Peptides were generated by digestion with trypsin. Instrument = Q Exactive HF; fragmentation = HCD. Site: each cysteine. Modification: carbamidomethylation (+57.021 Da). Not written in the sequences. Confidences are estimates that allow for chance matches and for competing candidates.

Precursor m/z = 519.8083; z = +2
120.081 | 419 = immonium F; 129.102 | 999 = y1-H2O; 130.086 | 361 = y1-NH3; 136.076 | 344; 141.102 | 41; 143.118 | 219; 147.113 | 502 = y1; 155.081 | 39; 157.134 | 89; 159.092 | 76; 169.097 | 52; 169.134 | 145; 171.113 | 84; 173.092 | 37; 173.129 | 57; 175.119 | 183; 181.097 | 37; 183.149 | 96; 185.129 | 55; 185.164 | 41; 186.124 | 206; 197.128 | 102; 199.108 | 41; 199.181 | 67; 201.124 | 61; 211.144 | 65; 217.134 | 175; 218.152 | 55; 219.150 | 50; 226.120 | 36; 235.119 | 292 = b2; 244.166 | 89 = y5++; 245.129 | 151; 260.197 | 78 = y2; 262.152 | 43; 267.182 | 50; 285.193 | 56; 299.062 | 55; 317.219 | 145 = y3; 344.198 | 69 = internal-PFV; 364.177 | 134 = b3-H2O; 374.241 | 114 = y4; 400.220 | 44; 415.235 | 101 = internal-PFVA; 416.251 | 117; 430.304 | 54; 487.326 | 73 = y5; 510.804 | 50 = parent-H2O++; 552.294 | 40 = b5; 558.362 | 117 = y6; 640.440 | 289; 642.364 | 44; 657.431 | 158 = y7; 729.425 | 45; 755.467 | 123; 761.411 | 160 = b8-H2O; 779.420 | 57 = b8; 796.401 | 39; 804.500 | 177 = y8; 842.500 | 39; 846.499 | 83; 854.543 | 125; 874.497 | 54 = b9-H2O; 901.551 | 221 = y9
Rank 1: HPFVAIGGIK (very high)
PTMs: none
Formula: C50H79N13O11
Monoisotopic mass: 1037.6022 Da
Error: -0.1 ppm
Share of listed intensity explained: 54%
Cleavages seen: 9 of 9
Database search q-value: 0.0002
Neutral mass: 1037.602 Da
Order not shown by the fragments: none
Likely interfering peptide: GKVDPLIGLK, 2+, precursor 520.33. Ions: 186.124 b2; 285.193 b3; 400.220 b4; 430.304 y4; 640.440 y6; 755.467 y7